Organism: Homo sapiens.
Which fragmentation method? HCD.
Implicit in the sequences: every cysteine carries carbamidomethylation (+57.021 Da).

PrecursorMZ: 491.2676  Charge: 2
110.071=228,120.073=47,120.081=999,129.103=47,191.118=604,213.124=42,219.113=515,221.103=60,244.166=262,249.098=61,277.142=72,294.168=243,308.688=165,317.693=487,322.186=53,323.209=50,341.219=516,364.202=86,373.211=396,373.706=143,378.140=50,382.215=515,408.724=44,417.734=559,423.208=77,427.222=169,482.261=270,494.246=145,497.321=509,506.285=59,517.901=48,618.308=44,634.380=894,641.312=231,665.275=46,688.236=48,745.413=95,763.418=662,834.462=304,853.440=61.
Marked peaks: y2+ +PK = 244.166, y3+ +P = 341.219, y4+ +R = 497.321, y5+ +H = 634.380, y5++ = 317.693, y6+ +E = 763.418, y6++ = 382.215, y7+ +A = 834.462, y7++ = 417.734, b2+ +FA = 219.113, b5+ +EHR = 641.312, y1-H2O+ = 129.103, y3-H2O+ = 323.209, y6-H2O+ = 745.413, y6-H2O++ = 373.211, y7-H2O++ = 408.724, a2+ = 191.118, parent-H2O++ = 482.261, int. HR = 294.168, int. EHR = 423.208, int. AEHR = 494.246, immonium H = 110.071, immonium F = 120.081
Candidate: FAEHRPPK (confident, 99%)
PTMs: none; Elemental formula: C45H68N14O11; Monoisotopic mass: 980.5192 Da; Intensity explained: 87%; Bond coverage: 6 of 7; Species: Homo sapiens; Residues the ladder does not order: P7-K8